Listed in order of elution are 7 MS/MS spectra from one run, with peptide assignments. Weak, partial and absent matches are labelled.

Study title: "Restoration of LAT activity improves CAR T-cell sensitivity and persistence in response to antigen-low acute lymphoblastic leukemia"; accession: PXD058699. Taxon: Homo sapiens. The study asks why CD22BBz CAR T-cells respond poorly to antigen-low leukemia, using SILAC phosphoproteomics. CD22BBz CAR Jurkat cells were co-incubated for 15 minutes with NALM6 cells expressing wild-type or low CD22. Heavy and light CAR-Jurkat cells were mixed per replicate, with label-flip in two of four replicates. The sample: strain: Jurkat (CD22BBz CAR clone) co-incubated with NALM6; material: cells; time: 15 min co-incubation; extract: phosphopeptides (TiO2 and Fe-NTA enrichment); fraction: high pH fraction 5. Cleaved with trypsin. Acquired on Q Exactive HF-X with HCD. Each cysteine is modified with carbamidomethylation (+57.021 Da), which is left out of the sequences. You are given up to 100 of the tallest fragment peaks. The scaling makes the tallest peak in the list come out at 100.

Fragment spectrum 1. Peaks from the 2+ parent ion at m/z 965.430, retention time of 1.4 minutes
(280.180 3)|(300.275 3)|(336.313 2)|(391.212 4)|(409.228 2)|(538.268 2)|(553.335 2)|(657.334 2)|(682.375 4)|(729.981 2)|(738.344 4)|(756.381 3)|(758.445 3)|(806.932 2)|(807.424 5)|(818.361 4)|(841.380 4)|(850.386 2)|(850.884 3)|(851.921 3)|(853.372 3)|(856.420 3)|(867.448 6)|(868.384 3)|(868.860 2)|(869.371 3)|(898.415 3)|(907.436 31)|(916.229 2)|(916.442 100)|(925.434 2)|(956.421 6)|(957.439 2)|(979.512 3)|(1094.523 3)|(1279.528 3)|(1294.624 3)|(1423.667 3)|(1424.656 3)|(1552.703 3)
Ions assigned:
  280.180 y2
  391.212 y3-H2O
  409.228 y3
  538.268 y4
  553.335 b4
  682.375 b5
  738.344 y6
  841.380 b14-H3PO4++
  851.921 y14-H3PO4++
  853.372 y7
  916.442 prec-H3PO4++
  956.421 prec-H2O++
  979.512 b8-H3PO4
  1094.523 b9-H3PO4
  1294.624 b11-H3PO4
  1423.667 b12-H3PO4
  1552.703 b13-H3PO4
Call: ER[+6.0201]EK[+4.0251]EIS[+79.9663]DDEAEEEK[+4.0251]
Match probability: 99%
Could also be: nothing close
Bonds covered: 7 of 14
Protein match: Heat shock protein HSP 90-beta (HSP90AB1, P08238)
Position in protein: 220-234
Observed mass: 1928.845 Da

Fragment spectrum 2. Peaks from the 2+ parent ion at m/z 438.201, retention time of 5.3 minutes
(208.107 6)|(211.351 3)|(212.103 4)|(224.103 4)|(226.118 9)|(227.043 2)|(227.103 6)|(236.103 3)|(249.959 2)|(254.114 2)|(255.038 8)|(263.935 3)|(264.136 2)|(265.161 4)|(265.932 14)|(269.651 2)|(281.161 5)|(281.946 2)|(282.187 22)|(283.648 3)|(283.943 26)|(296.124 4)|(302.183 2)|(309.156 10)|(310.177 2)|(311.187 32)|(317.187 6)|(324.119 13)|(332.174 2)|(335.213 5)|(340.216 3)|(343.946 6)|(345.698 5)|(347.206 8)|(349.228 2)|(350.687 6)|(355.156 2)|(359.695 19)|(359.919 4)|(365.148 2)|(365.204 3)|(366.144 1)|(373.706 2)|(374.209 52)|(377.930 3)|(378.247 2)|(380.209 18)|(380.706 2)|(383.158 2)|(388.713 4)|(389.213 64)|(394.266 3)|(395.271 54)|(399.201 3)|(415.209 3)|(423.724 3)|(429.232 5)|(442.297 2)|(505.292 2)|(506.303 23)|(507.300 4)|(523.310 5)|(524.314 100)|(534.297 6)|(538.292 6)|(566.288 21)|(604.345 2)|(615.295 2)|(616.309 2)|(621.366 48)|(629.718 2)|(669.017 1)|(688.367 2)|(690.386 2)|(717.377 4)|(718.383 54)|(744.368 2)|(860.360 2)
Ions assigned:
  227.043 a2
  227.103 internal-PE
  254.114 b3-H3PO4
  255.038 b2
  265.161 y2-NH3
  282.187 y2
  302.183 y5-H2O++
  311.187 y5++
  345.698 y6-H3PO4++
  378.247 y3-NH3
  383.158 b4-H3PO4
  389.213 prec-H3PO4++
  395.271 y3
  506.303 y4-H2O
  524.314 y4
  604.345 y5-NH3
  621.366 y5
  690.386 y6-H3PO4
Call: SS[+79.9663]PELTR[+6.0201]
Match probability: 95%
Could also be: nothing close
Bonds covered: 4 of 6
Protein match: Serine/arginine repetitive matrix protein 2 (SRRM2, Q9UQ35)
Position in protein: 1693-1699
Observed mass: 874.387 Da

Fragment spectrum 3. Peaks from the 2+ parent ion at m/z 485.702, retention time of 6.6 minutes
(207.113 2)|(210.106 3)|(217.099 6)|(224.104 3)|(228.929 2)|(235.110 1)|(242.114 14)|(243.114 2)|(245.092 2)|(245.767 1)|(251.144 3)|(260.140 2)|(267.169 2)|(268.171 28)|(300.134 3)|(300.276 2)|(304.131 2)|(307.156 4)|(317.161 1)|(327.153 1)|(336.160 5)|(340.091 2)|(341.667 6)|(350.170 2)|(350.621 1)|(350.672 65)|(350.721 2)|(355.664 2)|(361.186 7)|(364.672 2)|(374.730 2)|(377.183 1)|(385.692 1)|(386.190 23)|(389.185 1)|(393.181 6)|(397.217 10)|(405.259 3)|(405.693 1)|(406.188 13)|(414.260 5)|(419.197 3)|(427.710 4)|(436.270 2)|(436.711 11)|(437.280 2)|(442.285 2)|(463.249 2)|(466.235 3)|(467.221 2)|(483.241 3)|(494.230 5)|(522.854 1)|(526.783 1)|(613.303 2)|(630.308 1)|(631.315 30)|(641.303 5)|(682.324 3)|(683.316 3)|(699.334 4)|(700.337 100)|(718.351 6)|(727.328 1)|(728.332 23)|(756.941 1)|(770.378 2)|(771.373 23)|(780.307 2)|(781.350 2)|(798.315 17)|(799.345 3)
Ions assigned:
  207.113 internal-FS-CO
  217.099 internal-FS-H2O
  235.110 internal-FS
  242.114 b3-H3PO4
  251.144 y2-NH3
  268.171 y2
  307.156 y5-H2O++
  340.091 b3
  350.672 y6-H3PO4++
  386.190 y7-H3PO4++
  389.185 b4-H3PO4
  397.217 y3
  436.711 prec-H3PO4++
  466.235 y4-H2O
  467.221 y4-NH3
  613.303 y5-H2O
  631.315 y5
  700.337 y6-H3PO4
  771.373 y7-H3PO4
  780.307 y6-H2O
  798.315 y6
Call: TAS[+79.9663]FSESR[+6.0201]
Match probability: 99%
Could also be: nothing close
Bonds covered: 4 of 7
Protein match: ATP-citrate synthase (ACLY, P53396)
Position in protein: 453-460
Observed mass: 969.389 Da

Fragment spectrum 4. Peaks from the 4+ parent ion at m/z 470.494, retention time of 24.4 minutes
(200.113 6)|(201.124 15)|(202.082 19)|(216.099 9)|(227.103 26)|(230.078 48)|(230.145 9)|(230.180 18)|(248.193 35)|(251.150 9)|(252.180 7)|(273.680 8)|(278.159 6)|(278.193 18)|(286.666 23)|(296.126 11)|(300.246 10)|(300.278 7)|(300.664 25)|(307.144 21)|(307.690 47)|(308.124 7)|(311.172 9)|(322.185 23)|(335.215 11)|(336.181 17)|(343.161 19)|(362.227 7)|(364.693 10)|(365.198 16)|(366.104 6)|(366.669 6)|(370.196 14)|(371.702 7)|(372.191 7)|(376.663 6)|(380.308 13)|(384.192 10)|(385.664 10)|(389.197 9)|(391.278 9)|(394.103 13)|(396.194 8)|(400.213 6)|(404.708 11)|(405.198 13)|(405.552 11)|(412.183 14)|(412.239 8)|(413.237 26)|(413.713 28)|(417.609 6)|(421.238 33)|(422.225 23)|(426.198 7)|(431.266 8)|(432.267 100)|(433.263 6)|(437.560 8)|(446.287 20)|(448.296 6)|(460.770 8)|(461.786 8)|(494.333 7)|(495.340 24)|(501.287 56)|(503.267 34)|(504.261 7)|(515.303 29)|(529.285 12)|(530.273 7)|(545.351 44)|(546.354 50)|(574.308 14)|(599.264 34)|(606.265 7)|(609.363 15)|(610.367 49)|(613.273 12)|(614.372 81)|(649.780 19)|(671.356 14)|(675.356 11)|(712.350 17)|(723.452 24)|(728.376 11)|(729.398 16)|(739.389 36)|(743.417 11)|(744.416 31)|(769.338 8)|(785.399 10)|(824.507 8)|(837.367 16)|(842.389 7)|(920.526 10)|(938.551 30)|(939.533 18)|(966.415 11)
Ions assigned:
  230.180 y2-H2O
  248.193 y2
  362.227 y6++
  380.308 y3
  422.225 b9-H3PO4++
  460.770 y9-H2O++
  495.340 y4
  610.367 y5
  675.356 b7-H3PO4
  723.452 y6
  824.507 y7
  920.526 y9-H2O
  938.551 y9
Call: TADGR[+6.0201]VS[+79.9663]PAGGTLDDK[+4.0251]PK[+4.0251]
Match probability: 80%
Could also be: T[+79.9663]ADGR[+6.0201]VSPAGGTLDDK[+4.0251]PK[+4.0251] (10%)
The doubt is over which residue is modified.
Protein match: HMG box transcription factor BBX (BBX, Q8WY36)
Position in protein: 838-855
Observed mass: 1877.947 Da

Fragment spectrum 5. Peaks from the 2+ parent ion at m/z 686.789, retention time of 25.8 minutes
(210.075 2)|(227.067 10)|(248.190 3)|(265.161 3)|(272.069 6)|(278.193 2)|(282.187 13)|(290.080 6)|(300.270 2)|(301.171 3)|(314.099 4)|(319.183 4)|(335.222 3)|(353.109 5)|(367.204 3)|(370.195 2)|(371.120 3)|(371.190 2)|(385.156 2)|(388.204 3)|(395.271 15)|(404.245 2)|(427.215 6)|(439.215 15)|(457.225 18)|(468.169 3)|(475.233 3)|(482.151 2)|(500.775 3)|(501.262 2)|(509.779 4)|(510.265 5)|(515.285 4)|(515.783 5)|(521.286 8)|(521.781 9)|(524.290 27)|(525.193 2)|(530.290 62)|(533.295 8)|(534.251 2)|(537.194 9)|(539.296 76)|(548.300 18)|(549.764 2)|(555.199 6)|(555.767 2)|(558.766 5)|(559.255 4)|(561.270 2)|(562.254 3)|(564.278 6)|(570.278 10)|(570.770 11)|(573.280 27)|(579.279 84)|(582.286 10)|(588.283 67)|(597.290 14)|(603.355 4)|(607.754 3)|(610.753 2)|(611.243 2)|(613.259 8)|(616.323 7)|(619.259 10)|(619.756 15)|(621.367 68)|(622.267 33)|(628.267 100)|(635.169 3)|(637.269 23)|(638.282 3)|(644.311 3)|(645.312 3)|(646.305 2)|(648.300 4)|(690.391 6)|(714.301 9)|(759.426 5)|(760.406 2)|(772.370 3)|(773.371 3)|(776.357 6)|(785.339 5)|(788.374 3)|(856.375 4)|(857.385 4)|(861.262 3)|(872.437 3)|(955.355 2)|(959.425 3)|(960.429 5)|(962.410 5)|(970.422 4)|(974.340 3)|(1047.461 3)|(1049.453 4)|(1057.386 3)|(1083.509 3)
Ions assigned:
  272.069 b2-H2O
  290.080 b2
  335.222 y3
  385.156 b3-H2O
  404.245 y4-H3PO4
  573.280 y11-H3PO4++
  613.259 y11-H2O++
  616.323 y6-H3PO4
  622.267 y11++
  714.301 y6
  785.339 y7
  856.375 y8
  857.385 y8 iso1
  872.437 y9-H3PO4
  970.422 y9
  1083.509 y10
Call: ECINAAPDS[+79.9663]PSK[+4.0251]
Match probability: 70%
Could also be: nothing close
Observed mass: 1371.563 Da

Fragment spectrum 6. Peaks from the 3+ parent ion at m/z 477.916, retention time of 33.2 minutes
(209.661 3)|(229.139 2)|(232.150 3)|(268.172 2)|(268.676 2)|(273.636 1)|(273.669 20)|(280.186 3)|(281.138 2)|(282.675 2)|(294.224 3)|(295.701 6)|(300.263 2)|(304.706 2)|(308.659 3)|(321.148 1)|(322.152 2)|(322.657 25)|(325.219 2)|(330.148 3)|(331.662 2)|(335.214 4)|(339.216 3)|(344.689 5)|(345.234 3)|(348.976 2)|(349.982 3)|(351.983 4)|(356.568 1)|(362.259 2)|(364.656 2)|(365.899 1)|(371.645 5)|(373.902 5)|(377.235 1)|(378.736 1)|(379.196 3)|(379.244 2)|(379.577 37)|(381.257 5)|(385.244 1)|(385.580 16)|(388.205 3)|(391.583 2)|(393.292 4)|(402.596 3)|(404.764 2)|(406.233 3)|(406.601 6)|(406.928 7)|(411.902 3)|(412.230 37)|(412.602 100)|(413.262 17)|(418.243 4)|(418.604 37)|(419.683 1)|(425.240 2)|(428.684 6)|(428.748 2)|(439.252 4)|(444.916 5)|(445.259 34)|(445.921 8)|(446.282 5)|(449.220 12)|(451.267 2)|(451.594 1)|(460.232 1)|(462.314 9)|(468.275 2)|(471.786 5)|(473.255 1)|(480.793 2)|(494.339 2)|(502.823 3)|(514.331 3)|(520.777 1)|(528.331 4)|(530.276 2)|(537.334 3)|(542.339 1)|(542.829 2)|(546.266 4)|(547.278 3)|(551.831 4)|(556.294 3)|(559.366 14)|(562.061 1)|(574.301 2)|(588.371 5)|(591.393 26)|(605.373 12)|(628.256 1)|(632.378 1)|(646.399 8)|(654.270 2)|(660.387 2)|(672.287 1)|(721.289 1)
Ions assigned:
  232.150 b2-H3PO4
  280.186 y5++
  294.224 y2
  344.689 b5-H3PO4++
  345.234 b3-H3PO4
  388.205 b6-H3PO4++
  404.764 y7++
  428.684 b6-NH3++
  445.259 prec-H3PO4+++
  446.282 y8-H3PO4++
  462.314 y4
  502.823 y9-H3PO4++
  520.777 b9-H3PO4++
  542.339 y5-NH3
  559.366 y5
  646.399 y6
Call: R[+6.0201]S[+79.9663]LT[+79.9663]R[+6.0201]SPPAIR[+6.0201]
Match probability: 90%
Could also be: nothing close
Bonds covered: 5 of 10
Protein match: Serine/arginine repetitive matrix protein 2 (SRRM2, Q9UQ35)
Position in protein: 2066-2076
Observed mass: 1430.726 Da

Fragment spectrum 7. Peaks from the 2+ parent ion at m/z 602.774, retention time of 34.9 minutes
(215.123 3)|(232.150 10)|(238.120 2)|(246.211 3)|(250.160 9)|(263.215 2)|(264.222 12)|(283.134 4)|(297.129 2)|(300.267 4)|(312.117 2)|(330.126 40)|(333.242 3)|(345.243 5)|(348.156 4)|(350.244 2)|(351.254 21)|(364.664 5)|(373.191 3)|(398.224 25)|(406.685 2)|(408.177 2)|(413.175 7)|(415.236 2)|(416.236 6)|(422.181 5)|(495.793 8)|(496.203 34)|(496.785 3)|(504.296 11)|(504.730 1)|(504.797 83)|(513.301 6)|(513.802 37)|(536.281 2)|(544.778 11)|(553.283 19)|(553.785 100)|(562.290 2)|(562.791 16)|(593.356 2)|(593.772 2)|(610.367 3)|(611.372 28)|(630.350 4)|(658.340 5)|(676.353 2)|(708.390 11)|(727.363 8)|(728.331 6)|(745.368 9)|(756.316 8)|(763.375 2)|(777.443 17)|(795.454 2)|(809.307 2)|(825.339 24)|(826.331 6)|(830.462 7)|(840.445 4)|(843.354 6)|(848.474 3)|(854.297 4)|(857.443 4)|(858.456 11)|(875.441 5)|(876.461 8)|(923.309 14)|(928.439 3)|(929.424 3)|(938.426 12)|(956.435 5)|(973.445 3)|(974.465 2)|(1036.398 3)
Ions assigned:
  232.150 b2-H3PO4
  246.211 y2-H2O
  264.222 y2
  297.129 b5-H3PO4++
  312.117 b2-H2O
  330.126 b2
  333.242 y3-H2O
  348.156 internal-PYS
  351.254 y3
  422.181 b7-H3PO4++
  496.203 b4-H3PO4
  553.785 prec-H3PO4++
  593.356 y5-H2O
  593.772 prec-H2O++
  611.372 y5
  756.316 b6-H3PO4
  777.443 y7-H3PO4
  843.354 b7-H3PO4
  854.297 b6
  923.309 b7-H2O
  956.435 b8-H3PO4
  1036.398 b8-H2O
Call: R[+6.0201]S[+79.9663]PS[+79.9663]PYSLK[+4.0251]
Match probability: 99%
Could also be: nothing close
Bonds covered: 4 of 8
Protein match: Bromodomain and PHD finger-containing protein 3 (BRPF3, Q9ULD4)
Position in protein: 16-24
Observed mass: 1203.533 Da